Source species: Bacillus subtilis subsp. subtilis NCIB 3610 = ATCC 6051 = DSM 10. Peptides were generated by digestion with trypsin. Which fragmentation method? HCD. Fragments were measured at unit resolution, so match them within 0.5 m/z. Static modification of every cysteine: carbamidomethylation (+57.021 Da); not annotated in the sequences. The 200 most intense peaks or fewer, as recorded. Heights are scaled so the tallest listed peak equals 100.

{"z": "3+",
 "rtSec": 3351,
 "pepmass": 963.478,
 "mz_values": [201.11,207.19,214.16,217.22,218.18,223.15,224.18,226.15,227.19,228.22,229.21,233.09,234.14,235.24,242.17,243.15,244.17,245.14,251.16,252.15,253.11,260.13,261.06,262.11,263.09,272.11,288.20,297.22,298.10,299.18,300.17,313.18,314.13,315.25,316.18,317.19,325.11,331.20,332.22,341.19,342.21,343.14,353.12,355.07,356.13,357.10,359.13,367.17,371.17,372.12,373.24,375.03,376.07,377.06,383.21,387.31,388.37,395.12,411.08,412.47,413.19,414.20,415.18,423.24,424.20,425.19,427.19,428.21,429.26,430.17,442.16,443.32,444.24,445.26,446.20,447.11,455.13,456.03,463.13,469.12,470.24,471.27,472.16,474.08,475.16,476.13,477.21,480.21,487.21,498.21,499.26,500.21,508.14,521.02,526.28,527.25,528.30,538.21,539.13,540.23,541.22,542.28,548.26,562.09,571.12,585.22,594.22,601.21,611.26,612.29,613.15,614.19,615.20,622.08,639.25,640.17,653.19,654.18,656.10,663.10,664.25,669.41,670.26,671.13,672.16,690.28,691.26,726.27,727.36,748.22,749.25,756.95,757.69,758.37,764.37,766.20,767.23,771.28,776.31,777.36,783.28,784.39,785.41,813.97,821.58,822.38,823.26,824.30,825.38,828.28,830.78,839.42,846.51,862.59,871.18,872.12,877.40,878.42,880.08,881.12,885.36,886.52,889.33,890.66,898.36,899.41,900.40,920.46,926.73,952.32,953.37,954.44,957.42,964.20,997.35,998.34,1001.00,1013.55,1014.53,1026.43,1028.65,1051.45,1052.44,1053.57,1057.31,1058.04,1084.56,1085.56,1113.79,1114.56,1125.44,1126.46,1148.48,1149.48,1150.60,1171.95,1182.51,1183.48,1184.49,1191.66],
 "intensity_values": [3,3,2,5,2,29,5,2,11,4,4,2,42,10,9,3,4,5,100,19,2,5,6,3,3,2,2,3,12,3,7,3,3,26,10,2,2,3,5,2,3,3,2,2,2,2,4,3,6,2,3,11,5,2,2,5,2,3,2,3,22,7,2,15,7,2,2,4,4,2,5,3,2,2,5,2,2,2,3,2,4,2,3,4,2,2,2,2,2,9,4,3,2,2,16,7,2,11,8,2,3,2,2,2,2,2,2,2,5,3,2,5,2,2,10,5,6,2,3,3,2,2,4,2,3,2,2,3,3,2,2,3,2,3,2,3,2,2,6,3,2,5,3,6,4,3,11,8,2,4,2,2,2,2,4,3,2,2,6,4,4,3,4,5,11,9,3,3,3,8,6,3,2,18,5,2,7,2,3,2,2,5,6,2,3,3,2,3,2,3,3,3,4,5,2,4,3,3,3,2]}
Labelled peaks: 223.15: a2, 251.16: b2, 423.24: y3, 477.21: b4, 526.28: y9(2+), 538.21: y4, 776.31: b7, 777.36: b7 isotope, 823.26: y7, 824.30: y7 isotope, 889.33: b8, 1051.45: y9, 1148.48: b11, 1182.51: y10
Sequence: LHPEADLISGDVKPFSMVEGLDDTFR
Reliability: 0.99
Other candidates: none in contention
Theoretical neutral mass: 2887.4062 Da | Bonds covered: 10 of 25 | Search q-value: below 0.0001 | Protein: D-aminopeptidase (dppA, P26902) | Species: Bacillus subtilis | Neutral mass: 2887.412 Da